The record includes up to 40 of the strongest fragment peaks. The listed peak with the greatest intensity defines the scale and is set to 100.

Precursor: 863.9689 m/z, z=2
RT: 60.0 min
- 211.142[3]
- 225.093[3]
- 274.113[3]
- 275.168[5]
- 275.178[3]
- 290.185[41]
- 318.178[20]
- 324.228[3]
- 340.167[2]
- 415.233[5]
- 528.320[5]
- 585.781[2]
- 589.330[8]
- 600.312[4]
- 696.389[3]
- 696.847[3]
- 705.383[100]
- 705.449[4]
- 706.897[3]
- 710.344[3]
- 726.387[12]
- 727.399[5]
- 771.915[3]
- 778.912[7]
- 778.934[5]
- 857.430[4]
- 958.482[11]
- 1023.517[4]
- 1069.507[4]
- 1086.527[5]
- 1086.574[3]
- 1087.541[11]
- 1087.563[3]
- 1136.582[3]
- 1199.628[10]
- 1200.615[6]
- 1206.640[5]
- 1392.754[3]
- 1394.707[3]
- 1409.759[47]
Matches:
- [Carbamidomethyl]-LFPLIQTMHSNLAGK, high, 85%
Modifications: carbamidomethylation on the N-terminus | Chemical formula: C78H127N21O21S | Bond coverage: 10 of 14 | Species: Homo sapiens | Stretches of unproven order: S10-L12, A13-K15
Matched peaks:
- 211.142[3] int. PL
- 225.093[3] ?
- 274.113[3] ?
- 275.168[5] y3
- 275.178[3] ?
- 290.185[41] a2
- 318.178[20] b2
- 324.228[3] int. PLI
- 340.167[2] ?
- 415.233[5] b3
- 528.320[5] b4
- 585.781[2] ?
- 589.330[8] y6
- 600.312[4] y11^2+
- 696.389[3] y13-H2O^2+
- 696.847[3] ?
- 705.383[100] y13^2+
- 705.449[4] ?
- 706.897[3] ?
- 710.344[3] ?
- 726.387[12] y7
- 727.399[5] ?
- 771.915[3] ?
- 778.912[7] y14^2+
- 778.934[5] ?
- 857.430[4] y8
- 958.482[11] y9
- 1023.517[4] ?
- 1069.507[4] y10-NH3
- 1086.527[5] y10
- 1086.574[3] ?
- 1087.541[11] ?
- 1087.563[3] ?
- 1136.582[3] ?
- 1199.628[10] y11
- 1200.615[6] ?
- 1206.640[5] ?
- 1392.754[3] y13-NH3
- 1394.707[3] ?
- 1409.759[47] y13

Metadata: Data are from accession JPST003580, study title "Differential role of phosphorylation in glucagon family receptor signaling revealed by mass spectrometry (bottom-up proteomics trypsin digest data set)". Organism(s): Homo sapiens. Conditions of this sample: strain: FreeStyle 293-F; material: cells; treatment: biotinylated GCGR agonist; dose: 1 µM; time: 10 min. Digested with trypsin.